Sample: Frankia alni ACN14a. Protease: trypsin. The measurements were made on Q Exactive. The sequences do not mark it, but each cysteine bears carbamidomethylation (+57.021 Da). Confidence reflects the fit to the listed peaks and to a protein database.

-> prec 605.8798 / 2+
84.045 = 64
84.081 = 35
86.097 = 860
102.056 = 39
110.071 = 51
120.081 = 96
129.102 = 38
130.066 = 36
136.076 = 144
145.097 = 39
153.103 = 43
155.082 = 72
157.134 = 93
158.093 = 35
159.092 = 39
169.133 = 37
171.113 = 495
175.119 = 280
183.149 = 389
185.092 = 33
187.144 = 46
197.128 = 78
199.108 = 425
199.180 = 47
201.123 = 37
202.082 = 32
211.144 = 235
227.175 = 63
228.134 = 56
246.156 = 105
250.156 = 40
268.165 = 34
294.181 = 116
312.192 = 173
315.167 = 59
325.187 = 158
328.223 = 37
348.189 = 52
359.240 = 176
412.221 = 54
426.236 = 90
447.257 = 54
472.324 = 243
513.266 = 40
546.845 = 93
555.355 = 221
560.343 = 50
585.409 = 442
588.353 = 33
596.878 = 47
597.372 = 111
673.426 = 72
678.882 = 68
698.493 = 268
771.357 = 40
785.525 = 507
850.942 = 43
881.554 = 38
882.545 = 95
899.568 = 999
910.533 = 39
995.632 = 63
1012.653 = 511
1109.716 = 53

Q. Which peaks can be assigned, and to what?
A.
m/z 899.568: y8
m/z 86.097: Imm-L/I
m/z 1012.653: y9
m/z 785.525: y7
m/z 171.113: a2
m/z 585.409: y5
m/z 199.108: b2
m/z 183.149: int(PL-CO)
m/z 175.119: y1
m/z 698.493: y6
m/z 472.324: y4
m/z 211.144: int(PL)
m/z 555.355: y10++
m/z 359.240: y3
m/z 312.192: b3
m/z 325.187: int(PLN)
m/z 294.181: b3-H2O
m/z 597.372: precursor-NH3++
m/z 246.156: y2
m/z 882.545: y8-NH3
m/z 546.845: y10-NH3++
m/z 426.236: b4
m/z 227.175: int(LL)
m/z 995.632: y9-NH3
m/z 315.167: int(LNS)
m/z 228.134: int(LN)
m/z 412.221: int(PLNS)
m/z 199.180: int(LL-CO)
m/z 596.878: precursor-H2O++
m/z 513.266: b5
m/z 881.554: y8-H2O
m/z 201.123: int(SL)
m/z 158.093: y1-NH3
m/z 202.082: int(NS)

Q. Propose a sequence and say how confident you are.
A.
1) TPLNSLLILAR	almost certain, 99%
Likely interfering peptide: QEAVLDDPYILIVNSK, 3+, precursor 606.33. Ions: y3 348.189, y4 447.257, y5 560.343, y6 673.426, b7 771.357